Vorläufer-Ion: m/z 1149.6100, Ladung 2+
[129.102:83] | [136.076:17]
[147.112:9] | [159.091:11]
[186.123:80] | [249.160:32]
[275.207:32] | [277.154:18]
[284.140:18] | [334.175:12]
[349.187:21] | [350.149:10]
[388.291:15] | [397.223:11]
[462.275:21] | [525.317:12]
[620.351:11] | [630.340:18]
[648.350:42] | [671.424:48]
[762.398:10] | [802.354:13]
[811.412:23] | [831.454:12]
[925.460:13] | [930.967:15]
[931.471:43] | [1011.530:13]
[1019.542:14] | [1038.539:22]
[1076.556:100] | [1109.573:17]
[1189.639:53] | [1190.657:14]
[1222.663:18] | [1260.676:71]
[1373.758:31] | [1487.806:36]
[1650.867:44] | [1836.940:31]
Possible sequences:
* IYGKWYNLAIGSTC[Carbamidomethyl]PWLKK (0.99)
Intensity explained: 92%; Cleavages seen: 15 of 18; Protein: Protein AMBP (AMBP, P02760); Protein positions: 40-58; Taxon: Homo sapiens; Observed mass: 2297.205 Da; Residues the ladder does not order: I1-Y2, S12-T13, P15-W16
Assigned peaks:
ion	m/z
y1	147.112
y2	275.207
y3	388.291
y5	671.424
y6	831.454
y8	1019.542
y9	1076.556
y10	1189.639
y11	1260.676
y12	1373.758
y13	1487.806
y14	1650.867
y15	1836.940
y17²⁺	1011.530
b2	277.154
b3	334.175
b4	462.275
b5	648.350
b6	811.412
b7	925.460
b8	1038.539
b9	1109.573
b10	1222.663
y1-H2O	129.102
b5-H2O	630.340
a2	249.160
a5	620.351
int GK	186.123
int PW	284.140
int YGK	349.187
int WY	350.149
int PWL	397.223
int PWLK	525.317
Y immonium	136.076
W immonium	159.091

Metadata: Organism: Homo sapiens. Experimental condition: material: urine; clinical group: healthy; extract: protein fraction (ultrafiltration retentate, digested); fraction: fraction 7-9; method: LC-MS/MS, Q Exactive. Tandem mass spectra were obtained by HCD.